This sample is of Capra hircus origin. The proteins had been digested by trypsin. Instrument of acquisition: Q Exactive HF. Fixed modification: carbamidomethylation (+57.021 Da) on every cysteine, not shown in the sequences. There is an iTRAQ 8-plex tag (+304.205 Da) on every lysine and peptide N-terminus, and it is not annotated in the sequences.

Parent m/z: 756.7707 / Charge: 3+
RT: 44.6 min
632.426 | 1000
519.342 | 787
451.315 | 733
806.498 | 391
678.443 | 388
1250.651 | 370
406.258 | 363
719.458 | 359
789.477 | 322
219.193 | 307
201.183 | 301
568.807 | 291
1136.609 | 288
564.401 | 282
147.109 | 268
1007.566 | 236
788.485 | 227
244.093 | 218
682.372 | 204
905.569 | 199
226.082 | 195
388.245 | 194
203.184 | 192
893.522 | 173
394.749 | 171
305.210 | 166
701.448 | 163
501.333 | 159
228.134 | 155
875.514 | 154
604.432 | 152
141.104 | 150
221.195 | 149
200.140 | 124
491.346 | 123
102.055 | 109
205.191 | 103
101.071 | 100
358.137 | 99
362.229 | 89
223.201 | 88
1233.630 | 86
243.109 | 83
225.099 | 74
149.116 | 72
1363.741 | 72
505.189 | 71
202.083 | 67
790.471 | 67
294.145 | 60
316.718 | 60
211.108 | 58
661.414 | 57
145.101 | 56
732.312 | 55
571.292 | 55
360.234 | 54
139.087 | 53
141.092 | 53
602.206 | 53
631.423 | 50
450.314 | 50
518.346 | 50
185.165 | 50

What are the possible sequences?
TLISSSNENLVQNLK (confidence 0.99)

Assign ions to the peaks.
- y1, 451.315
- y2, 564.401
- y3, 678.443
- y5, 905.569
- b1, 406.258
- b2, 519.342
- b3, 632.426
- b4, 719.458
- b5, 806.498
- b6, 893.522
- b7, 1007.566
- b8, 1136.609
- b9, 1250.651
- b10, 1363.741
- y3-NH3, 661.414
- y4-NH3, 789.477
- b2-H2O, 501.333
- b4-H2O, 701.448
- b5-H2O, 788.485
- b6-H2O, 875.514
- b9-NH3, 1233.630
- a2, 491.346
- a3, 604.432
- int(NL-CO), 200.140
- int(SN), 202.083
- int(NE-H2O), 226.082
- int(NL), 228.134
- int(QN), 243.109
- int(NE), 244.093
- int(NEN), 358.137
- Q immonium, 101.071
- E immonium, 102.055
- whole tag, 305.210

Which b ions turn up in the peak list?
b1, b2, b3, b4, b5, b6, b7, b8, b9 and b10.

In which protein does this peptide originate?
Lipid-binding serum glycoprotein N-terminal domain-containing protein (LOC102171351, A0A452DYF3), residues 137 to 151.